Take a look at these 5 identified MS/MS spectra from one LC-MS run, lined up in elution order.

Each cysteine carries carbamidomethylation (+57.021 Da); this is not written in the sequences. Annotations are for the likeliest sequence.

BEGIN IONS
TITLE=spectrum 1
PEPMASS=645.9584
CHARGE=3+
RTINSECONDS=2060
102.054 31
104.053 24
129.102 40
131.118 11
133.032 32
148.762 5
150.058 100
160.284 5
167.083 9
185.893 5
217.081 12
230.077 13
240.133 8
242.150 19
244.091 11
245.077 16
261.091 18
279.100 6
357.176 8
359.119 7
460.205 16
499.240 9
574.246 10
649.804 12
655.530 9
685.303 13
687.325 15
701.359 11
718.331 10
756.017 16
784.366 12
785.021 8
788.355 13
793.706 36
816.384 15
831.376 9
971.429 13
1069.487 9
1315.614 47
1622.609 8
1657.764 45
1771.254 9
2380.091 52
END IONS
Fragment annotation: 150.058 -> y1 +M | 279.100 -> y2 +E | 460.205 -> b4 | 574.246 -> b5 +N | 687.325 -> b6 +I | 1315.614 -> b11 | 1657.764 -> b14 +IND | 261.091 -> y2-H2O | 357.176 -> internal ENI | 359.119 -> internal NDE | 102.054 -> imm E | 104.053 -> imm M
Candidate peptides:
* DSKENIEKNEQINDEM | 0.90
Mass error: +0.3 ppm; Intensity explained: 42%; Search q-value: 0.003; From protein: Secretogranin-2 (SCG2, P13521); Stretches of unproven order: D1-E4, E7-Q11, I12-D14

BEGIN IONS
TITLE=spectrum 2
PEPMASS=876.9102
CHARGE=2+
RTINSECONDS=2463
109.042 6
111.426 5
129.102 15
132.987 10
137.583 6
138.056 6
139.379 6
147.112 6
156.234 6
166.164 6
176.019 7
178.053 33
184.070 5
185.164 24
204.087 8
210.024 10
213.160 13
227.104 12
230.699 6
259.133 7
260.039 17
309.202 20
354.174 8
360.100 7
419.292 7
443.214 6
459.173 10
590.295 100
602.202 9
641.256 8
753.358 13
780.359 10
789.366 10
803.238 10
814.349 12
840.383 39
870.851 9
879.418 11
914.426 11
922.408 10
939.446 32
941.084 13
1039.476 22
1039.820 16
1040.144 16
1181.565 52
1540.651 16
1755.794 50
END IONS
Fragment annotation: 147.112 -> y1 +K | 590.295 -> y5 | 753.358 -> y6 +Y | 840.383 -> y7 +S | 939.446 -> y8 +V | 1181.565 -> y11 +GGQ | 1540.651 -> y14 +DDE | 213.160 -> b2 +VL | 443.214 -> b4 +DD | 814.349 -> b8 | 129.102 -> y1-H2O | 185.164 -> a2 | 360.100 -> internal DDE
Candidate peptides:
* VLDDEGGQVSYPSMQK | 0.99
Mass error: +1.3 ppm; Intensity explained: 45%; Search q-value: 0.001; From protein: Catenin delta-1 (CTNND1, O60716); Stretches of unproven order: V1-L2, G6-Q8, P12-Q15

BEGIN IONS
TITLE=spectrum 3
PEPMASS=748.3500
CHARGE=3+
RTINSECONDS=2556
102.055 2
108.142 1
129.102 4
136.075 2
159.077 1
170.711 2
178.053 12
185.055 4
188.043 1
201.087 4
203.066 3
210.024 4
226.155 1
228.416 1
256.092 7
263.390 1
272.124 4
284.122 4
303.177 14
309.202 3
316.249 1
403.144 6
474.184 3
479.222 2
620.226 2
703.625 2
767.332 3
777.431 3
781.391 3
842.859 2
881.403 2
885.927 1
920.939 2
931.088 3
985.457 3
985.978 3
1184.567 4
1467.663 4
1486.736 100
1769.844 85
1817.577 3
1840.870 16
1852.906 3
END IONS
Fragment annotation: 303.177 -> y3 +ARG | 1486.736 -> y14 | 1769.844 -> y17 +PAD | 1840.870 -> y18 +A | 920.939 -> y18++ | 985.457 -> y19++ +E | 203.066 -> b2 +DS | 403.144 -> b4 +AE | 474.184 -> b5 +A | 479.222 -> y9-H2O++ | 185.055 -> b2-H2O | 256.092 -> b3-H2O | 159.077 -> internal SA | 201.087 -> internal AE | 272.124 -> internal AEA | 284.122 -> internal PAD | 102.055 -> imm E
Candidate peptides:
* DSAEAPADPFAVPEGRSQDARG | 0.90
Mass error: +1.4 ppm; Intensity explained: 78%; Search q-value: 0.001; From protein: Type-1 angiotensin II receptor-associated protein (AGTRAP, Q6RW13); Stretches of unproven order: D1-S2, P6-D8, P9-D19, A20-G22

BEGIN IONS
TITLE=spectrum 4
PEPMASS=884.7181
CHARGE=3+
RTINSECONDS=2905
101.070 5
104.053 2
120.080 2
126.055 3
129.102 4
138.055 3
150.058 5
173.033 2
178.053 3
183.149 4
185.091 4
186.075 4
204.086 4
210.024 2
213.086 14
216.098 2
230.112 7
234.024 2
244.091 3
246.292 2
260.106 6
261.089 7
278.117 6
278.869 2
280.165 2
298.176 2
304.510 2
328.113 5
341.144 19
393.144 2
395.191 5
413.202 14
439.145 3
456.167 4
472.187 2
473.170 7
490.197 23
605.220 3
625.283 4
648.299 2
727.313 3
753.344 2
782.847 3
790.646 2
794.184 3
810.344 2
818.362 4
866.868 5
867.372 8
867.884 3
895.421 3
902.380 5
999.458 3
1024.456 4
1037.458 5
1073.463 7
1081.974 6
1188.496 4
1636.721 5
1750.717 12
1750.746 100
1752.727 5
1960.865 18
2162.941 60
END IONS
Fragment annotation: 150.058 -> y1 +M | 278.117 -> y2 +Q | 393.144 -> y3 +D | 490.197 -> y4 +P | 605.220 -> y5 +D | 902.380 -> y8 +PLS | 328.113 -> b3 +(-17.03)-QDT | 782.847 -> b14++ | 818.362 -> b15++ +A | 1750.746 -> b16 +D | 1960.865 -> b18 +PL | 1024.456 -> b19++ +S | 2162.941 -> b20 +D | 1081.974 -> b20++ | 260.106 -> y2-H2O | 261.089 -> y2-NH3 | 472.187 -> y4-H2O | 473.170 -> y4-NH3 | 439.145 -> b4-H2O | 866.868 -> b16-H2O++ | 867.372 -> b16-NH3++ | 1073.463 -> b20-NH3++ | 185.091 -> internal DP-CO | 213.086 -> internal DP | 216.098 -> internal SQ | 244.091 -> internal DQ | 280.165 -> internal PLS-H2O | 298.176 -> internal PLS | 341.144 -> internal PDQ | 413.202 -> internal DPLS | 456.167 -> internal DPDQ | 625.283 -> internal PLSDPD | 101.070 -> imm Q | 104.053 -> imm M | 120.080 -> imm F
Candidate peptides:
* (-17.03)-QDTEEKSRSFSASQADPLSDPDQM | 0.90
Mass error: +1.2 ppm; Intensity explained: 78%; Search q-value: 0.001; From protein: Pro-glucagon (GCG, P01275); Stretches of unproven order: Q1-T3, E4-Q14, P17-L18

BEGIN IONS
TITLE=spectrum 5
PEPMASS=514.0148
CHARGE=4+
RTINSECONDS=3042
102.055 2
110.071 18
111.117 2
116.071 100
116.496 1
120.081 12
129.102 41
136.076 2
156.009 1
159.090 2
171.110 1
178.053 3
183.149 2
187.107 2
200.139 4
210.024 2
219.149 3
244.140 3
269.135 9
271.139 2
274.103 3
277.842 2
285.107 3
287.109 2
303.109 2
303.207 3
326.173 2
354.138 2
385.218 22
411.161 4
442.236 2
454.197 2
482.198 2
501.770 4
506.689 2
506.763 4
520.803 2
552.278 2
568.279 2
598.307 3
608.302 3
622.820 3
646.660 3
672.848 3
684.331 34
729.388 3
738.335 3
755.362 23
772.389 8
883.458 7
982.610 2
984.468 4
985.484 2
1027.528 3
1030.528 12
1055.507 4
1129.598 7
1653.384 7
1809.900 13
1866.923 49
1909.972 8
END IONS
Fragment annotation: 116.071 -> y1 +P | 187.107 -> y2 +A | 385.218 -> b3 +RLD | 684.331 -> b6 +PSD | 755.362 -> b7 +A | 883.458 -> b8 +K | 442.236 -> b8++ | 1030.528 -> b9 +F | 1129.598 -> b10 +V | 622.820 -> b11++ +D | 1809.900 -> b16 | 1866.923 -> b17 +G | 646.660 -> b18+++ +A | 552.278 -> b5-NH3 | 738.335 -> b7-NH3 | 506.763 -> b9-H2O++ | 200.139 -> internal AK | 274.103 -> internal SDA | 354.138 -> internal HTD | 411.161 -> internal HTDG | 110.071 -> imm H | 120.081 -> imm F
Candidate peptides:
* RLDPSDAKFVDVIHTDGAP | 0.99
Mass error: +1.2 ppm; Intensity explained: 68%; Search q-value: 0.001; From protein: Pancreatic triacylglycerol lipase (PNLIP, P16233); Stretches of unproven order: R1-D3, P4-D6, V12-D16

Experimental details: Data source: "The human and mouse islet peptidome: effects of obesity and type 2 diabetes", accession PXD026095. The study's record names Homo sapiens and Mus musculus. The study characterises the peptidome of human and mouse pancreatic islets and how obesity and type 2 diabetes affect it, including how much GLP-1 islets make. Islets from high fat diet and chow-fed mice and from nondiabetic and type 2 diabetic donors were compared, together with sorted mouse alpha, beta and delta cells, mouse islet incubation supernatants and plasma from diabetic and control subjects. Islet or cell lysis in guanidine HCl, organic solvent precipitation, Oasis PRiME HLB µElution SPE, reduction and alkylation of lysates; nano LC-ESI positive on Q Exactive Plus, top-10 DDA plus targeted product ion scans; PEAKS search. These are peptides measured without any protease digest.